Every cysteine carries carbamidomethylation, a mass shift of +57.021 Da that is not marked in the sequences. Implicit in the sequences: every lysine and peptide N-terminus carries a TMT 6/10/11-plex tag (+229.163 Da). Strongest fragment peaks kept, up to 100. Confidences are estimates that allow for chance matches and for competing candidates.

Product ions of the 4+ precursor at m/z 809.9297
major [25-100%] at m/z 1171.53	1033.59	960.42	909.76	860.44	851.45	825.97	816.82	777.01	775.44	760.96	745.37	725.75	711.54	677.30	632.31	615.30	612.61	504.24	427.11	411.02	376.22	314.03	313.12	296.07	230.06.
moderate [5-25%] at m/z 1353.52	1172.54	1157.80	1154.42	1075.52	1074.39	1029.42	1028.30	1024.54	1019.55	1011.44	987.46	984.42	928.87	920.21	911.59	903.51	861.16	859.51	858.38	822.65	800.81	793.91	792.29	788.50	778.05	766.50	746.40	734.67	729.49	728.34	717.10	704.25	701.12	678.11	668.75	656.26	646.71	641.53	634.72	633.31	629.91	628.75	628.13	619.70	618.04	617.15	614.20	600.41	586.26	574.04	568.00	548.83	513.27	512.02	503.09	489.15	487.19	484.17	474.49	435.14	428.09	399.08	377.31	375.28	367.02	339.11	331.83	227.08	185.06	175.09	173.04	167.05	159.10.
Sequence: T[Phospho]PPTANHPVEPVTSVTQPSELLQQK [95%]
Mods: phosphorylation on T1
Formula: C134[13C]8H233N34[15N]2O47P
Intensity explained: 51%
Precursor neutral mass: 3235.690 Da
Residues whose order the peaks leave open: P2-H7, P8-V9, S14-Q17, P18-S19
Explained peaks:
376.22  y1
377.31  y1 M+1
411.02  b1
487.19  y2-NH3
504.24  y2
586.26  y8 2+
612.61  b9 2+
615.30  y3-NH3
632.31  y3
633.31  y3 M+1
677.30  b10 2+ or b11-H3PO4 2+
725.75  b11 2+
728.34  y4-NH3
745.37  y4
746.40  y4 M+1
775.44  b12 2+
777.01  b13-H3PO4 2+
793.91  y12 2+
816.82  b13-H2O 2+
825.97  b13 2+
858.38  y5
860.44  b14-H2O 2+
960.42  b16-H2O 2+
984.42  b17-H3PO4 2+
987.46  y6
1024.54  b17-H2O 2+
1028.30  b7
1029.42  b7 M+1
1033.59  b17 2+
1171.53  y8
1172.54  y8 M+1
1353.52  b10

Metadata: Sample source (organism): Homo sapiens. Recorded for this sample: material: liver biopsy; clinical group: chronic hepatitis C virus infection; treatment: before and after direct-acting antiviral therapy mixed in TMT plex. The mass spectrometer used for acquisition was Orbitrap Fusion. Expect fragment mass errors of up to 0.5 m/z.